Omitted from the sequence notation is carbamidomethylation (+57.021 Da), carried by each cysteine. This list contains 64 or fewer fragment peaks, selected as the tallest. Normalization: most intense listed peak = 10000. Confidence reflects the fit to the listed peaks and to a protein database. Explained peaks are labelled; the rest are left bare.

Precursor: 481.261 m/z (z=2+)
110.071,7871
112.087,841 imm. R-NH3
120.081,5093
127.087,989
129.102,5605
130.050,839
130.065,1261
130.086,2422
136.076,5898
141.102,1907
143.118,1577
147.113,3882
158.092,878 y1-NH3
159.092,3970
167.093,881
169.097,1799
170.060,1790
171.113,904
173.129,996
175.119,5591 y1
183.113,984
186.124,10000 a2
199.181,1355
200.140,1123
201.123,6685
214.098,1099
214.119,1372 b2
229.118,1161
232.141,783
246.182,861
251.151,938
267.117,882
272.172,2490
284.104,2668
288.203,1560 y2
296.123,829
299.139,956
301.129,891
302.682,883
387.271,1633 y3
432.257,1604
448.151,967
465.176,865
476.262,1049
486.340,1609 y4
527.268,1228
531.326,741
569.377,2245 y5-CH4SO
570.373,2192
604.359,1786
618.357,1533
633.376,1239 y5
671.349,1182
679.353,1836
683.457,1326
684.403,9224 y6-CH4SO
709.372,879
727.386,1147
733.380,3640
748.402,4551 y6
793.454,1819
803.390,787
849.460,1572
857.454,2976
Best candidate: NVDM[Oxidation]VVIR - 0.99
Mods: oxidation on M4 | Theoretical neutral mass: 960.5063 Da | Bond coverage: 6 of 7 | Organism: Dehalobacter restrictus | Measured neutral mass: 960.507 Da

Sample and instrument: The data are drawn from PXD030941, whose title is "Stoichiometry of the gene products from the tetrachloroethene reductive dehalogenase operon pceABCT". Species of origin: Dehalobacter restrictus. The sample was digested using trypsin. Fragmentation was carried out by HCD, with Orbitrap Exploris 480 as the instrument.